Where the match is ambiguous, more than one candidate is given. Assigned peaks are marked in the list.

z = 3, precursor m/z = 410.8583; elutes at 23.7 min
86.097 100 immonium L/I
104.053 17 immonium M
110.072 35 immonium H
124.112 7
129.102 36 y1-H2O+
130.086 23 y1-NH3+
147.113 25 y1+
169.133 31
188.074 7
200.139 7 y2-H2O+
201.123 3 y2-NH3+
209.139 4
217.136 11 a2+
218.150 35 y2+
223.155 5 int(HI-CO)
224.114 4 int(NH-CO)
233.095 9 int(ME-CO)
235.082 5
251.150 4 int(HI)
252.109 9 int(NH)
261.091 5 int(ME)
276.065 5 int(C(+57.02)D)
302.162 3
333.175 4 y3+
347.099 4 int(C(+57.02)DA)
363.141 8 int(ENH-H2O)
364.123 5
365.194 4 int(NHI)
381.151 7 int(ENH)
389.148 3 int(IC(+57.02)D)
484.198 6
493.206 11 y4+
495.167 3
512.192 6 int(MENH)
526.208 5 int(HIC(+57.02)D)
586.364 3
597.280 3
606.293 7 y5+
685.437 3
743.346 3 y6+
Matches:
1. IMENHIC(+57.02)DAK [secure]
Modified residues: carbamidomethylation on C7
Formula: C50H83N15O17S2
Theoretical neutral mass: 1229.5533 Da
Precursor error: -0.2 ppm
Share of listed intensity explained: 83%
Measured neutral mass: 1229.553 Da
Stretches of unproven order: I1-N4

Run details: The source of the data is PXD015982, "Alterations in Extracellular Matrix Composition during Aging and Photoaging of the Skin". Organism(s): Homo sapiens. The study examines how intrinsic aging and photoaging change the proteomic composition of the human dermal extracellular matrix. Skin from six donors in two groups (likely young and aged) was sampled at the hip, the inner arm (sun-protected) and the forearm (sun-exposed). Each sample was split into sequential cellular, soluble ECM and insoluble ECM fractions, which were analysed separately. Experimental condition: material: skin, forearm (sun-exposed); extract: cellular fraction (NaCl/CHAPS). The proteins underwent trypsin digestion. The measurements were made on LTQ Orbitrap Velos.